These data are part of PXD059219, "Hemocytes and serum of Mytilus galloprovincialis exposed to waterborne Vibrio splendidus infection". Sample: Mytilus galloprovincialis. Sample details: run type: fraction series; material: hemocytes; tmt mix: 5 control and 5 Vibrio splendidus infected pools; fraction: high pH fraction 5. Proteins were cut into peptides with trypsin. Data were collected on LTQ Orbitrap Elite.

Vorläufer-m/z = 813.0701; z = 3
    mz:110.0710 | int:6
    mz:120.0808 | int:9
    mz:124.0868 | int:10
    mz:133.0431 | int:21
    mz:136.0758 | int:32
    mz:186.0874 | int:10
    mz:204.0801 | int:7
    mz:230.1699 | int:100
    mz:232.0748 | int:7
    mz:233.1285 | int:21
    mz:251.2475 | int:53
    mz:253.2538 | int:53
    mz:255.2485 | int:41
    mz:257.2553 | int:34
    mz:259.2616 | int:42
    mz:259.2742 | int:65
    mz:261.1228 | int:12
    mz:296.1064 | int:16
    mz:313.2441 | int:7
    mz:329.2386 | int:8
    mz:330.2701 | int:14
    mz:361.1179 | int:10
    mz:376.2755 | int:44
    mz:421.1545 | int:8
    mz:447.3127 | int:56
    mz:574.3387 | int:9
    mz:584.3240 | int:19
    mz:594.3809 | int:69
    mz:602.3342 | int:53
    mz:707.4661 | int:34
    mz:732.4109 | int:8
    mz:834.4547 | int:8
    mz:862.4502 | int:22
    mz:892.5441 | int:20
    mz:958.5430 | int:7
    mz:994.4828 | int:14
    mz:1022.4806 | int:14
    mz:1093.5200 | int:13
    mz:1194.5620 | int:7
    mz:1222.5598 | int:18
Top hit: EDK(+229.16)PYC(+57.02)AEC(+57.02)YGQLFAK(+229.16)
Confidence: 99%
Runners-up: none
Modified residues: a TMT 6/10/11-plex tag on K3, carbamidomethylation on C6, carbamidomethylation on C9 and a TMT 6/10/11-plex tag on K16
Elemental formula: C103[13C]8H167N23[15N]2O32S2
Mass error: +1.0 ppm
Explained intensity: 64%
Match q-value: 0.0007
Precursor neutral mass: 2436.188 Da
Annotation: 230.1699 = intact tag, 594.3809 = y3, 447.3127 = y2, 602.3342 = b3, 376.2755 = y1, 707.4661 = y4, 136.0758 = immonium Y, 862.4502 = b5, 133.0431 = immonium C(cam), 233.1285 = int. PY-CO, 892.5441 = y6, 584.3240 = b3-H2O, 1222.5598 = b8, 1022.4806 = b6, 994.4828 = a6, 1093.5200 = b7, 261.1228 = int. PY, 186.0874 = int. GQ, 361.1179 = int. C(+57.02)AE, 120.0808 = immonium F, 574.3387 = a3, 834.4547 = a5, 421.1545 = int. PYC(+57.02), 204.0801 = int. C(+57.02)A-CO, 1194.5620 = a8, 232.0748 = int. C(+57.02)A